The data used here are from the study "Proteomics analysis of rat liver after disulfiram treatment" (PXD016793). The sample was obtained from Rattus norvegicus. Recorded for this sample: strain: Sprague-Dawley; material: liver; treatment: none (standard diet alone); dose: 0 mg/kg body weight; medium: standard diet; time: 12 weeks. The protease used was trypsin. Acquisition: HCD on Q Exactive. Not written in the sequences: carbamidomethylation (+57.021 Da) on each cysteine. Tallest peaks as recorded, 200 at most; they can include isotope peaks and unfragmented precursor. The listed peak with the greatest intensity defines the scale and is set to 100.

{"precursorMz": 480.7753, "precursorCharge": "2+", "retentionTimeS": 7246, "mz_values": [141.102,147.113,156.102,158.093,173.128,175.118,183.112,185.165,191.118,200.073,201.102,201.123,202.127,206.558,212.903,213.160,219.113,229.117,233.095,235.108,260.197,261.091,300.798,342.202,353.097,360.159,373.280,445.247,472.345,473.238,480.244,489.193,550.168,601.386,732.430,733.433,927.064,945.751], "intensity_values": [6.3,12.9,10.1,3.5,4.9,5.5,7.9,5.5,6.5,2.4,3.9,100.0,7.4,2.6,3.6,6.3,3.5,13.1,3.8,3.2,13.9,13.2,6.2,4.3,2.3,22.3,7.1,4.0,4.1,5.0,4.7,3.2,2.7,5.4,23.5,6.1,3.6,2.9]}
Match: DIMEVILK - 99%
Error: -0.1 ppm
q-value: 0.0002
From protein: L-2-hydroxyglutarate dehydrogenase, mitochondrial (L2hgdh, D3ZVS2)
Residues: 347-354
Protein's organism: Rattus norvegicus
Measured neutral mass: 959.536 Da
Peak assignments: y1 = 147.113, int. VI-CO = 185.165, a2 = 201.123, a2 13C = 202.127, int. VI = 213.160, b2 = 229.117, int. ME-CO = 233.095, y2 = 260.197, int. ME = 261.091, int. EVI = 342.202, b3 = 360.159, y3 = 373.280, y4 = 472.345, int. IMEV = 473.238, b4 = 489.193, y5 = 601.386, y6 = 732.430, y6 13C = 733.433